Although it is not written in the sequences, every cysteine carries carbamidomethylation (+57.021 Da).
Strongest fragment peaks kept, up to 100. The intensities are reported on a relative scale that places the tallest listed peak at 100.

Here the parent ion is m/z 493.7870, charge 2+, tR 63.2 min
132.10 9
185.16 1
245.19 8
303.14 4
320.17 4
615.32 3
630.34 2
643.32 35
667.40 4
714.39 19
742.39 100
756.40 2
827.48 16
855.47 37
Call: YRPPEVIL
Conf.: 0.95
Modifications: none; Precursor error: -0.2 ppm; Protein: Dual specificity protein kinase CLK3 (CLK3, P49761); Species: Homo sapiens
Fragment annotation: 132.10 = y1, 245.19 = y2, 303.14 = b2-17, 320.17 = b2, 615.32 = a5, 643.32 = b5, 667.40 = y6, 714.39 = a6, 742.39 = b6, 827.48 = a7, 855.47 = b7

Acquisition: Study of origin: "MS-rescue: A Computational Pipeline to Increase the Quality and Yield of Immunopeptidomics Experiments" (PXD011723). Source species: Homo sapiens. Recorded for this sample: strain: Jurkat; material: cells; health: T-cell acute lymphoblastic leukemia; treatment: lysis with Triton X-100; dose: 0.113% (w/v); detergent concentration: high relative to critical micelle concentration; extract: HLA class I immunoprecipitation (W6/32); fraction: pooled odd fractions. Enzyme: none (no digestion step). Instrument: Orbitrap Fusion Lumos.